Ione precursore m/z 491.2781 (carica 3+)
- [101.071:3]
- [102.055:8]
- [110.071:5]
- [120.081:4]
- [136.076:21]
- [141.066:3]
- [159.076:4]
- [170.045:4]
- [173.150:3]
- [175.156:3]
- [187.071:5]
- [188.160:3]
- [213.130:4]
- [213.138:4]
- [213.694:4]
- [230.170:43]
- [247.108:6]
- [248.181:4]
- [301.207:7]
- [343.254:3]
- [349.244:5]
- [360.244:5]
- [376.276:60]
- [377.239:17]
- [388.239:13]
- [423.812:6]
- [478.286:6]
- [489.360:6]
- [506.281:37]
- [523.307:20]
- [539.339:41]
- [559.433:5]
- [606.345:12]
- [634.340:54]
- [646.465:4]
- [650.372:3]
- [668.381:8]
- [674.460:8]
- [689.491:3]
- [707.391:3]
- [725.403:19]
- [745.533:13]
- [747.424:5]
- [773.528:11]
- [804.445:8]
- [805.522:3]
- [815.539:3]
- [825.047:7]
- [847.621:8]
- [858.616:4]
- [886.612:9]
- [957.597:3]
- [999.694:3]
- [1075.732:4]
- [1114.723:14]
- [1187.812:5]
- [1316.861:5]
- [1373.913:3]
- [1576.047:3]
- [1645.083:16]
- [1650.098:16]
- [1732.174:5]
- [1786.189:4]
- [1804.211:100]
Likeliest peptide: [TMT6plex]-FEQLGEYK[TMT6plex]
Estimated probability: 0.99
Mods: a TMT 6/10/11-plex tag on the N-terminus and a TMT 6/10/11-plex tag on K8
Calculated mass: 1470.8124 Da
Precursor error: +0.0 ppm
Cleavages seen: 7 of 7
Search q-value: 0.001
Protein match: Albumin (ALB, P02768)
Position in protein: 419-426
Protein's organism: Homo sapiens
Precursor neutral mass: 1470.812 Da
Order not shown by the fragments: none
Fragment assignments: 101.071 is Q immonium; 102.055 is E immonium; 120.081 is F immonium; 136.076 is Y immonium; 159.076 is internal GE-CO; 187.071 is internal GE; 230.170 is tag ion; 349.244 is a_1; 376.276 is y_1; 377.239 is b_1; 478.286 is a_2; 506.281 is b_2; 539.339 is y_2; 606.345 is a_3; 634.340 is b_3; 650.372 is y_3-H2O; 668.381 is y_3; 707.391 is y_4-H2O; 725.403 is y_4; 747.424 is b_4; 804.445 is b_5

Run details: The sample was prepared from Homo sapiens. Experimental condition: material: esophageal biopsy; multiplexed: Barrett's esophagus, paired adjacent normal and non-Barrett's control biopsies. Proteolysis was carried out with trypsin. MS/MS acquired on Q Exactive HF-X. Note that fragments of known charge are reported as if singly charged.